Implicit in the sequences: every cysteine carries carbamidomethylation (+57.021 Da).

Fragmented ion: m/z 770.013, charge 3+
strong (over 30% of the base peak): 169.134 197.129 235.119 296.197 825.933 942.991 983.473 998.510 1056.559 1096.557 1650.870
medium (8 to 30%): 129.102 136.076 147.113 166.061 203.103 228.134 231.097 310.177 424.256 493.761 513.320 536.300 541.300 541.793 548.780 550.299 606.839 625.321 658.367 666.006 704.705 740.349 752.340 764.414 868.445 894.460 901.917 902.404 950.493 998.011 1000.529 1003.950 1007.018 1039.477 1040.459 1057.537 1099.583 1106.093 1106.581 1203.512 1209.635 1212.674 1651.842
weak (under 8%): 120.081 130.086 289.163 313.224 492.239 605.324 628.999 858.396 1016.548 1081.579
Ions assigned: imm F 120.081 | imm Y 136.076 | a2 203.103 | b2 231.097 | y2 289.163 | y6 752.340 | y15++ 858.396 | y16++ 901.917 | y18++ 1003.950 | y19++ 1039.477 | y9 1040.459 | y10 1203.512
Candidates, best first:
1) TEAGFSGIQDVYSSNPNHDNR [highly likely, 90%]
Share of listed intensity explained: 13%
Backbone bonds with an ion: 8 of 20
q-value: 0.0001
Taxon: Mus musculus
Order taken from the database: T1-E2, G4-F5, G7-V11, S13-N15, P16-D19, N20-R21

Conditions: Source species: Mus musculus. The sample: material: primary myoblasts; genotype: floxed control (Tnf flox); time: 2 days differentiation; extract: cytoplasmic protein fraction. The peptides result from digestion with trypsin. The fragmentation method was HCD, and the measurements were made on Orbitrap Exploris 480.